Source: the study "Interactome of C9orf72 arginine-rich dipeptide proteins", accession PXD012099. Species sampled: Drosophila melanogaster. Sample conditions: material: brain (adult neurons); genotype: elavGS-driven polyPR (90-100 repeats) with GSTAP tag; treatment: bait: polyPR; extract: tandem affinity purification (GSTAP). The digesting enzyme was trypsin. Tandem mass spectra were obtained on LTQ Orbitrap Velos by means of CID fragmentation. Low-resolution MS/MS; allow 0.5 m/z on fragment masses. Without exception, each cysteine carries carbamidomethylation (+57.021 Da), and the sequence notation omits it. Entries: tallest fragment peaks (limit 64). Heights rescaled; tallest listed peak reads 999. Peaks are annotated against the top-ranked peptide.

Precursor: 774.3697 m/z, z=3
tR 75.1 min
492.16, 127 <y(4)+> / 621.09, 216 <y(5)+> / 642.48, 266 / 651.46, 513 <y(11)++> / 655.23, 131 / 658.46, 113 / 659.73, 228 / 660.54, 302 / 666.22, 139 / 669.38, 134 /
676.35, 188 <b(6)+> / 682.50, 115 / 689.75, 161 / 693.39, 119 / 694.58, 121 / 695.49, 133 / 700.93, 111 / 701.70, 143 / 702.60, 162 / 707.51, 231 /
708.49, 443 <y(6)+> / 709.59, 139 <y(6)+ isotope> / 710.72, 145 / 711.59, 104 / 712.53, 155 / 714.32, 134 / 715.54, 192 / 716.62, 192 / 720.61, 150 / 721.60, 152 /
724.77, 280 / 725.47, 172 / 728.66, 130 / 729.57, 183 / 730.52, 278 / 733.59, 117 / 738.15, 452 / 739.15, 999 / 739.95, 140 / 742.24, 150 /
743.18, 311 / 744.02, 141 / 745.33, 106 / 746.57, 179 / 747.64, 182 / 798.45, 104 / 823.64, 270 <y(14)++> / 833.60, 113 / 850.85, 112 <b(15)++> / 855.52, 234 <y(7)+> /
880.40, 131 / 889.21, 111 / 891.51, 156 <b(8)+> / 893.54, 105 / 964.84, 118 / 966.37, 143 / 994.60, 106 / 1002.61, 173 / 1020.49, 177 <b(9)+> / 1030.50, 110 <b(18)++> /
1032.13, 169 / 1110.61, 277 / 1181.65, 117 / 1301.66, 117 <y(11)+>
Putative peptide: ALTNYLNTEPFTTFSEETSR
Estimated confidence: 0.90
Runners-up: none found
Precursor error: +0.6 ppm | Explained intensity: 23% | Species: Drosophila melanogaster | Order not fixed by the main ion series: A1-L6, N7-T8, P10-T13, E17-T18, S19-R20